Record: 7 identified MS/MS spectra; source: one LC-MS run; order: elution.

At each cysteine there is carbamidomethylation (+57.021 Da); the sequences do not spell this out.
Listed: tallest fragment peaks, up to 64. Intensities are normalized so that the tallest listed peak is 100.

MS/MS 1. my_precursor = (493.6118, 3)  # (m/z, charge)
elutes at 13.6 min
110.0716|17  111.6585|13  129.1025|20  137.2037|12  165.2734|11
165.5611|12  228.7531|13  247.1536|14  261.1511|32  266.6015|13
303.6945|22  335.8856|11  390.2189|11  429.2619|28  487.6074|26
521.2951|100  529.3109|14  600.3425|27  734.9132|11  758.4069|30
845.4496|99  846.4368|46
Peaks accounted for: y4+ = 529.31 | y5+ = 600.34 | y8+ = 845.45 | b4+ = 521.30 | b4++ = 261.15 | precursor-H2O+++ = 487.61 | H immonium = 110.07
Sequence: LRNHISGTAEKPR
ID confidence: probable, 90%
Theoretical neutral mass: 1477.8114 Da | Matched intensity: 54% | Bond coverage: 4 of 12

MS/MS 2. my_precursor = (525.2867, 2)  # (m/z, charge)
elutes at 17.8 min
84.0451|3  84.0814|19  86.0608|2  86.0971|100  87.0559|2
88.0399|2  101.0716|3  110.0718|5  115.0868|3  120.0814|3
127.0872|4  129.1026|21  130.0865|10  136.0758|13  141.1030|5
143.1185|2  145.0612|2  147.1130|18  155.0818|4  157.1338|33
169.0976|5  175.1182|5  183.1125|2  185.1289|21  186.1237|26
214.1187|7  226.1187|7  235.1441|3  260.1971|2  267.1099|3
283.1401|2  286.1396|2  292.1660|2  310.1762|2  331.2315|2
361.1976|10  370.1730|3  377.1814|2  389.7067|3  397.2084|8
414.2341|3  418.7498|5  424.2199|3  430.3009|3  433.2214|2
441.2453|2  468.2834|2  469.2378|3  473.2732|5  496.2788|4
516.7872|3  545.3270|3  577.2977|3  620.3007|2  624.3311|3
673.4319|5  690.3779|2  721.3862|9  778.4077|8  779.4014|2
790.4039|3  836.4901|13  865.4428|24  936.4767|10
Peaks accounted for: y1+ = 147.11 | y2+ = 310.18 | y3+ = 397.21 | y4+ = 496.28 | y5+ = 624.33 | y6+ = 721.39 | y6++ = 361.20 | y7+ = 778.41 | y7++ = 389.71 | y8+ = 865.44 | y8++ = 433.22 | y9+ = 936.48 | b2+ = 185.13 | y1-H2O+ = 129.10 | y1-NH3+ = 130.09 | y2-H2O+ = 292.17 | y8-H2O++ = 424.22 | a2+ = 157.13 | internal GP-CO = 127.09 | internal SG = 145.06 | internal GP = 155.08 | internal PQ = 226.12 | internal GPQ = 283.14 | internal SGPQ = 370.17 | Q-NH3 immonium = 84.05 | K-NH3 immonium = 84.08 | L/I immonium = 86.10 | Q immonium = 101.07 | Y immonium = 136.08
Sequence: LASGPQVSYK
ID confidence: secure, 99%
Theoretical neutral mass: 1048.5553 Da | Matched intensity: 71% | Bond coverage: 9 of 9

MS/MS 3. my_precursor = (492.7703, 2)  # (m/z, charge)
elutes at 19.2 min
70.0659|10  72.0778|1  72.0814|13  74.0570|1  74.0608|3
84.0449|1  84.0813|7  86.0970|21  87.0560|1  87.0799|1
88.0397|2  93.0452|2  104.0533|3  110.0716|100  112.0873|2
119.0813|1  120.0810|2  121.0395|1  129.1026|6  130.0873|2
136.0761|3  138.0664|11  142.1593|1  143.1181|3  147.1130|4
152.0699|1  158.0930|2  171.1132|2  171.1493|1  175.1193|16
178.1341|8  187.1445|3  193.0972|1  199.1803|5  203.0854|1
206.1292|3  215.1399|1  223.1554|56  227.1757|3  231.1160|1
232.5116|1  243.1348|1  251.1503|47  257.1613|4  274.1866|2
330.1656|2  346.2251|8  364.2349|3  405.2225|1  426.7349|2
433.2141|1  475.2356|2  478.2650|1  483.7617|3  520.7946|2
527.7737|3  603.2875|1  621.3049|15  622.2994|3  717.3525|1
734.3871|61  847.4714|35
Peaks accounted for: y1+ = 175.12 | y2+ = 274.19 | y5+ = 621.30 | y6+ = 734.39 | y7+ = 847.47 | b2+ = 251.15 | b3+ = 364.23 | y1-NH3+ = 158.09 | y2-NH3+ = 257.16 | y4-NH3+ = 475.24 | y5-H2O+ = 603.29 | b3-H2O+ = 346.23 | a2+ = 223.16 | precursor-H2O++ = 483.76 | internal LI-CO = 199.18 | internal IE-CO = 215.14 | internal LI = 227.18 | internal MV = 231.12 | internal IE = 243.13 | internal IES = 330.17 | V immonium = 72.08 | E-H2O immonium = 84.04 | L/I immonium = 86.10 | M immonium = 104.05 | H immonium = 110.07 | R-NH3 immonium = 112.09
Sequence: HLIESMVR
ID confidence: secure, 99%
Theoretical neutral mass: 983.5222 Da | Matched intensity: 81% | Bond coverage: 5 of 7

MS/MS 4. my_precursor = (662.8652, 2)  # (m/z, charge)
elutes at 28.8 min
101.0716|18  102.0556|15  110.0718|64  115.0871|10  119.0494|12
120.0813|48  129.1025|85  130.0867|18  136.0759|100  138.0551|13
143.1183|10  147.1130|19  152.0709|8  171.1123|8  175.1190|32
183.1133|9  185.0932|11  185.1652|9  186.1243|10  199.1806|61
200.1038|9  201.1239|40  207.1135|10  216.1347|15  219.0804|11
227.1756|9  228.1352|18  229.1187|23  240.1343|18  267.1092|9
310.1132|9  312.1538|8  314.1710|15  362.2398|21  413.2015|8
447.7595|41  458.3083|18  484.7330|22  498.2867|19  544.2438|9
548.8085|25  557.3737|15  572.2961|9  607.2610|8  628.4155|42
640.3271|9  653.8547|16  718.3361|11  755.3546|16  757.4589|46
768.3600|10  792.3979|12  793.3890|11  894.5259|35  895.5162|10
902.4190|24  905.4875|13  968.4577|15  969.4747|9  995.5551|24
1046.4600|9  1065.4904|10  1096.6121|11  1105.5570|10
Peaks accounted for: y1+ = 175.12 | y4+ = 458.31 | y5+ = 557.37 | y6+ = 628.42 | y7+ = 757.46 | y8+ = 894.53 | y8++ = 447.76 | y9+ = 995.56 | y9++ = 498.29 | y10+ = 1096.61 | y10++ = 548.81 | b2+ = 229.12 | b7+ = 768.36 | b3-H2O+ = 312.15 | b4-H2O+ = 413.20 | a2+ = 201.12 | precursor-H2O++ = 653.85 | internal AVG = 228.14 | E immonium = 102.06 | H immonium = 110.07
Sequence: DLTTHEAVGLIR
ID confidence: secure, 99%
Theoretical neutral mass: 1323.7147 Da | Matched intensity: 40% | Bond coverage: 8 of 11

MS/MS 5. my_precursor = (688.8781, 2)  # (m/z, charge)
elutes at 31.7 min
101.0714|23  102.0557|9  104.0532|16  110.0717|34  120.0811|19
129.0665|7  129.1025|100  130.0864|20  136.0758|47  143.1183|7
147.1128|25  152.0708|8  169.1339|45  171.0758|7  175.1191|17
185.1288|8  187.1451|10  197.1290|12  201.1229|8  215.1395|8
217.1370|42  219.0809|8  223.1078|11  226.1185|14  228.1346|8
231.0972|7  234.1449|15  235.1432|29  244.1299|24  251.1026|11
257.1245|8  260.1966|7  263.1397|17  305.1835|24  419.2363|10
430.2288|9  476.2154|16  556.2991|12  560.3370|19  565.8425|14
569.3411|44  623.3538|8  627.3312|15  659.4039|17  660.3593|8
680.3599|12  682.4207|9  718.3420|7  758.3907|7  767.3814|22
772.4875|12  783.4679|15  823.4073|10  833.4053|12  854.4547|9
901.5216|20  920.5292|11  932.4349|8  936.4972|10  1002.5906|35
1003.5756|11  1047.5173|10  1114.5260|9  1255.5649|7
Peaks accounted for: y1+ = 147.11 | y2+ = 260.20 | y6+ = 660.36 | y7+ = 823.41 | y8+ = 936.50 | b2+ = 185.13 | y1-H2O+ = 129.10 | y1-NH3+ = 130.09 | y9-NH3+ = 1047.52 | precursor-NH3++ = 680.36 | Q immonium = 101.07 | E immonium = 102.06 | Y immonium = 136.08
Sequence: IAQQLYEGVDIK
ID confidence: probable, 90%
Theoretical neutral mass: 1375.7347 Da | Matched intensity: 27% | Bond coverage: 6 of 11

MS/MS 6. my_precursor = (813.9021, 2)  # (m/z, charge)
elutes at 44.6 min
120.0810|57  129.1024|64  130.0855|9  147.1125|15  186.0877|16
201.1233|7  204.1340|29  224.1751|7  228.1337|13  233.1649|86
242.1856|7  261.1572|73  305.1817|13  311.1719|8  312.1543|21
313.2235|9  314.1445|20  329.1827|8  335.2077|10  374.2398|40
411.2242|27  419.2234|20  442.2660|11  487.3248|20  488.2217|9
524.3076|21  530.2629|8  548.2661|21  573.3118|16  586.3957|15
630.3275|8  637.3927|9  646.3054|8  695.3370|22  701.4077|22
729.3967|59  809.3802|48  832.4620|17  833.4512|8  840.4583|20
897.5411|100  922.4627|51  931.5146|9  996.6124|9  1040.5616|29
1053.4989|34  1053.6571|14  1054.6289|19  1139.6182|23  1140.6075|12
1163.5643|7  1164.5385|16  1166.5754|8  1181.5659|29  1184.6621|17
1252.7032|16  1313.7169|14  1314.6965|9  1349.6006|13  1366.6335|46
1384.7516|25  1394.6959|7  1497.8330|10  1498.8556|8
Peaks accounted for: y1+ = 147.11 | y2+ = 204.13 | y3+ = 305.18 | y4+ = 419.22 | y5+ = 548.27 | y6+ = 695.34 | y7+ = 809.38 | y8+ = 922.46 | y9+ = 1053.50 | y10+ = 1181.57 | y12+ = 1366.63 | b2+ = 261.16 | y1-H2O+ = 129.10 | y1-NH3+ = 130.09 | y5-H2O+ = 530.26 | y10-H2O+ = 1163.56 | y10-NH3+ = 1164.54 | y11-H2O++ = 646.31 | y12-NH3+ = 1349.60 | a2+ = 233.16 | internal GQ = 186.09 | internal LN = 228.13 | internal GQQ = 314.14 | F immonium = 120.08
Sequence: FIGQQMLNFENTGK
ID confidence: secure, 99%
Theoretical neutral mass: 1625.7872 Da | Matched intensity: 50% | Bond coverage: 11 of 13

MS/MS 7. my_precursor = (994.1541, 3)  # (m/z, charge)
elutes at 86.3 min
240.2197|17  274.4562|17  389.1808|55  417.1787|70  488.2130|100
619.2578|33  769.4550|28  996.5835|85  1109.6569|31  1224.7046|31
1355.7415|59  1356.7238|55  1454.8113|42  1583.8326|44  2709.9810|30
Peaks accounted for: y7+ = 769.46 | y10+ = 996.58 | y11+ = 1109.66 | y12+ = 1224.70 | y13+ = 1355.74 | y14+ = 1454.81 | y15+ = 1583.83 | b4-NH3+ = 417.18 | b5-NH3+ = 488.21 | b6-NH3+ = 619.26
Sequence: QTGFAMLCSSSVQEVMDLGAVAHLSTIK
ID confidence: probable, 90%
Theoretical neutral mass: 2979.4504 Da | Matched intensity: 75% | Bond coverage: 7 of 27

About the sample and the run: The study covers Anaerostipes caccae and Pseudoramibacter alactolyticus. Sample conditions: material: cells; time: mid-exponential phase. Digestion: trypsin. The instrument was Q Exactive, and the fragmentation method was HCD.